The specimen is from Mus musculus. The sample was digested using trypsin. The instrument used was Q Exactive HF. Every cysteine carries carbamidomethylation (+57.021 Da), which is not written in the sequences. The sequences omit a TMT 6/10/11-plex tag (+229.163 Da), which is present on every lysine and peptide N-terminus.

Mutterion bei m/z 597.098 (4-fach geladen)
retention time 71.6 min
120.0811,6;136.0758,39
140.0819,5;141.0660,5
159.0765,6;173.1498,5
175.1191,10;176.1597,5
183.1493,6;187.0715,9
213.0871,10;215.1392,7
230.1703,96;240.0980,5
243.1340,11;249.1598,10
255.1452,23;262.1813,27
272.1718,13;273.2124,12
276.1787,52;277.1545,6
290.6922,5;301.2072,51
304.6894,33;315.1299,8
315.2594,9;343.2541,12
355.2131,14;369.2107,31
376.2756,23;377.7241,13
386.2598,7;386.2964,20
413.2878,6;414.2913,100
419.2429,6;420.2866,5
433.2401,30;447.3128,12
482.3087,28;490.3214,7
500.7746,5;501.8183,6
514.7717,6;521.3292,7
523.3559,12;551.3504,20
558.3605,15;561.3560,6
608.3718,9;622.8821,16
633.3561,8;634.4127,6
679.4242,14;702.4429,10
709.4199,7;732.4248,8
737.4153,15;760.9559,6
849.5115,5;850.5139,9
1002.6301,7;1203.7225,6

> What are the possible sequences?
ALHGEQYLELYKPLPR - 0.99

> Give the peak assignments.
175.1191: y1
272.1718: y2
482.3087: y4
420.2866: y5 2+
1002.6301: y6
501.8183: y6 2+
558.3605: y7 2+
622.8821: y8 2+
679.4242: y9 2+
760.9559: y10 2+
301.2072: b1
414.2913: b2
551.3504: b3
276.1787: b3 2+
608.3718: b4
304.6894: b4 2+
737.4153: b5
369.2107: b5 2+
433.2401: b6 2+
514.7717: b7 2+
255.1452: y2-NH3
273.2124: a1
386.2964: a2
523.3559: a3
709.4199: a5
159.0765: int(GE-CO)
187.0715: int(GE)
215.1392: int(LE-CO)
243.1340: int(LE)
249.1598: int(YL-CO)
277.1545: int(YL)
315.1299: int(GEQ)
521.3292: int(YK)
634.4127: int(LYK)
136.0758: immonium Y
230.1703: cleaved tag

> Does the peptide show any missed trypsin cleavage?
Missed cleavages: none.

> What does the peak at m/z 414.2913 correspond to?
The ion at m/z 414.2913 is b2, corresponding to the first 2 residues (AL), charge 1+.

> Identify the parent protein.
Peroxisomal multifunctional enzyme type 2 (Hsd17b4, P51660), residues 403 to 418.